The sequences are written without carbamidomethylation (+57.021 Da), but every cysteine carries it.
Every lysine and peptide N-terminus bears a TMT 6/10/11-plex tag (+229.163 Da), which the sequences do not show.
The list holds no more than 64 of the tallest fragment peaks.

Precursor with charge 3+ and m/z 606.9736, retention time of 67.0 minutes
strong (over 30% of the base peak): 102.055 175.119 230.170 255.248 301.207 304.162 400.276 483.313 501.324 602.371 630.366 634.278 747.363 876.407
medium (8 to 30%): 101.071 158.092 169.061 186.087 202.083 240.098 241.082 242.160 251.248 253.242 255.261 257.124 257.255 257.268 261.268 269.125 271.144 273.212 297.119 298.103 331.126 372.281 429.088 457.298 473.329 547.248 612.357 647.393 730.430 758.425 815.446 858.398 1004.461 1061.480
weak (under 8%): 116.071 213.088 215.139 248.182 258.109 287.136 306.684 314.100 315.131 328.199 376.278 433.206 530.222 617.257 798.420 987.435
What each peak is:
y1: 175.119
y2: 304.162
y3: 433.206
y4: 547.248
y5: 634.278
y6: 747.363
y7: 876.407
y8: 1004.461
y9: 1061.480
b1: 301.207
b2: 400.276
b3: 501.324
b4: 630.366
b5: 758.425
b6: 815.446
y1-17: 158.092
y2-17: 287.136
y4-17: 530.222
y5-17: 617.257
y7-18: 858.398
y8-17: 987.435
b3-18: 483.313
b4-18: 612.357
b6-17: 798.420
a1: 273.212
a2: 372.281
a3: 473.329
a4: 602.371
a5: 730.430
internal-QG: 186.087
internal-SN: 202.083
internal-EQ-18: 240.098
internal-EQ: 258.109
internal-EQG-18: 297.119
internal-EQG: 315.131
internal-SNE: 331.126
imm(Q): 101.071
imm(E): 102.055
tag ion: 230.170
Putative IDs: {"AVTEQGQELSNEER": "99%"}
Mods: only the fixed ones
Elemental formula: C71[13C]4H124N21[15N]O30
Calculated mass: 1817.8958 Da
Matched intensity: 76%
Bond coverage: 13 of 13
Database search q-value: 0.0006
Source protein: Tyrosine 3-monooxygenase/tryptophan 5-monooxygenase activation protein beta (A0A3Q2DUI8)
Observed mass: 1817.899 Da

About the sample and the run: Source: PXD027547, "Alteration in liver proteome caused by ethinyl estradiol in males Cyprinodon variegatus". This one is from Cyprinodon variegatus. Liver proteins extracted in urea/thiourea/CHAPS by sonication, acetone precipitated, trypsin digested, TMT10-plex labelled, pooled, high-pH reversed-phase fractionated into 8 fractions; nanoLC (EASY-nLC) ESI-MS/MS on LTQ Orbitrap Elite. Sample details: run type: fraction series; material: liver; sex: male; TMT mix: 5 ethinyl estradiol 100 ng/L pools and 5 solvent control (DMSO) pools; time: 7 days exposure. The digesting enzyme was trypsin. The instrument was LTQ Orbitrap Elite.